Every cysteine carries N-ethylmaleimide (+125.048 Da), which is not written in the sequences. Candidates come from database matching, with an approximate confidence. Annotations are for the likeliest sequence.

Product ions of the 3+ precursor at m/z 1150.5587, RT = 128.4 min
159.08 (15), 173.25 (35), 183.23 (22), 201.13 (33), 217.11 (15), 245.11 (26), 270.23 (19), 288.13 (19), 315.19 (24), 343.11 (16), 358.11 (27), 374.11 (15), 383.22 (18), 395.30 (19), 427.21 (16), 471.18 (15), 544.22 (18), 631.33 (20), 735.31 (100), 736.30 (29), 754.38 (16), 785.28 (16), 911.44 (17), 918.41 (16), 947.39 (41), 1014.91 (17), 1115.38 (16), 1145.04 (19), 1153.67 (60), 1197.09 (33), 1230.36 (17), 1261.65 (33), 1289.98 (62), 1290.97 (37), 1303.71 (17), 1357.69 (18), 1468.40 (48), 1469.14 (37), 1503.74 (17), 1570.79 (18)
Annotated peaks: 395.30 [y3 +TFK], 735.31 [y6 +PDQ], 947.39 [y8 +PD], 1261.65 [y11 +GEK], 631.33 [y11++], 1503.74 [y13 +EI], 1289.98 [y21++], 1468.40 [y24++ +PFL], 201.13 [b2 +SL], 288.13 [b3 +S], 1357.69 [y12-NH3], 270.23 [b3-H2O], 383.22 [b4-H2O], 173.25 [a2], 159.08 [imm W], 736.30 [y6 M+1]
Sequences that fit: {"SLSLNPFLWSPFESLCEIGEKPDPDQTFK": 0.90}
Molecular formula: C159H233N35O49S | Calculated mass: 3448.6537 Da | Intensity explained: 50% | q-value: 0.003 | Precursor neutral mass: 3448.654 Da | Order not shown by the fragments: S1-L2, L4-N5, P6-L8, W9-C16, E17-I18, G19-K21, P22-D23, P24-Q26, T27-K29

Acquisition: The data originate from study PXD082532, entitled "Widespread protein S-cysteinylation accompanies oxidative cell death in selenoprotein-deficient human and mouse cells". Species listed for the study: Homo sapiens and Mus musculus. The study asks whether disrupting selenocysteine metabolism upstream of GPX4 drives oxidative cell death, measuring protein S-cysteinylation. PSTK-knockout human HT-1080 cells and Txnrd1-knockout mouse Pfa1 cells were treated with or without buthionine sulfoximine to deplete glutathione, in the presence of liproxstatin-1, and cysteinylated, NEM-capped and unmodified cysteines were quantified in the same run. In situ TCA precipitation, lysis with NEM thiol blocking, acetone re-precipitation, in-gel trypsin digestion; C18 nanoLC 130-min gradient, Orbitrap Fusion Lumos with FAIMS (-40/-55/-70 V), DDA with HCD and ion-trap MS2. Conditions of this sample: extract: in-gel tryptic digest. Proteins were subjected to digestion with trypsin. Spectra from Orbitrap Fusion Lumos, fragmentation method HCD. Fragment masses are of low resolution, good to about 0.5 m/z.